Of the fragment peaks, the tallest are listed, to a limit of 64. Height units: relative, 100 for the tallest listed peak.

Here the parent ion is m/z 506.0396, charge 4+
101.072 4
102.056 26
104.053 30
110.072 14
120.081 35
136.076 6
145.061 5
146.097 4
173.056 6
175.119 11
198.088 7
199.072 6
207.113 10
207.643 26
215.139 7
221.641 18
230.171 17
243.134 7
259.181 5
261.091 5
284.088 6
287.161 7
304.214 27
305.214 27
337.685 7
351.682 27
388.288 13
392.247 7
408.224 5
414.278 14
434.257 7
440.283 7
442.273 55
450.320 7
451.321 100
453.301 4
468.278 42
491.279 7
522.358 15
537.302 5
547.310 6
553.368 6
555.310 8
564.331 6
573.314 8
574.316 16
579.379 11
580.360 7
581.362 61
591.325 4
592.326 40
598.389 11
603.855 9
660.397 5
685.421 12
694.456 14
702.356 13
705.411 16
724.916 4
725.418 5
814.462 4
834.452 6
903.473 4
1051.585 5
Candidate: [+304.2071]-HMEIIEEIDK[+304.2071]R
Reliability: very high, 99%
Not ruled out: none close
Formula: C76[13C]14H151N19[15N]4O26S; Explained intensity: 34%; Bond coverage: 7 of 10; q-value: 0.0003; Measured neutral mass: 2020.129 Da; Stretches of unproven order: E6-D9
Fragment ions:
101.072 4 unknown
102.056 26 Imm-E
104.053 30 Imm-M
110.072 14 Imm-H
120.081 35 unknown
136.076 6 unknown
145.061 5 unknown
146.097 4 unknown
173.056 6 unknown
175.119 11 y1
198.088 7 unknown
199.072 6 unknown
207.113 10 unknown
207.643 26 unknown
215.139 7 unknown
221.641 18 b1^2+
230.171 17 unknown
243.134 7 unknown
259.181 5 unknown
261.091 5 unknown
284.088 6 unknown
287.161 7 b2^2+
304.214 27 y2^2+
305.214 27 intact tag
337.685 7 unknown
351.682 27 b3^2+
388.288 13 unknown
392.247 7 unknown
408.224 5 b4^2+
414.278 14 a1
434.257 7 unknown
440.283 7 unknown
442.273 55 b1
450.320 7 unknown
451.321 100 unknown
453.301 4 unknown
468.278 42 unknown
491.279 7 unknown
522.358 15 unknown
537.302 5 unknown
547.310 6 y6^2+
553.368 6 unknown
555.310 8 unknown
564.331 6 unknown
573.314 8 b2
574.316 16 unknown
579.379 11 unknown
580.360 7 unknown
581.362 61 unknown
591.325 4 unknown
592.326 40 unknown
598.389 11 unknown
603.855 9 y7^2+
660.397 5 y8^2+
685.421 12 unknown
694.456 14 unknown
702.356 13 b3
705.411 16 unknown
724.916 4 y9^2+
725.418 5 y9^2+ isotope
814.462 4 unknown
834.452 6 unknown
903.473 4 unknown
1051.585 5 unknown

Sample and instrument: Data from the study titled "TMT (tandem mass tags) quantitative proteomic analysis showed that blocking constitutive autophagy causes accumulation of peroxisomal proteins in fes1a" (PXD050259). The sample is from Arabidopsis thaliana. Recorded for this sample: material: seedlings; medium: MS solid medium. Enzyme used for proteolysis: trypsin. Setup: Q Exactive HF, HCD.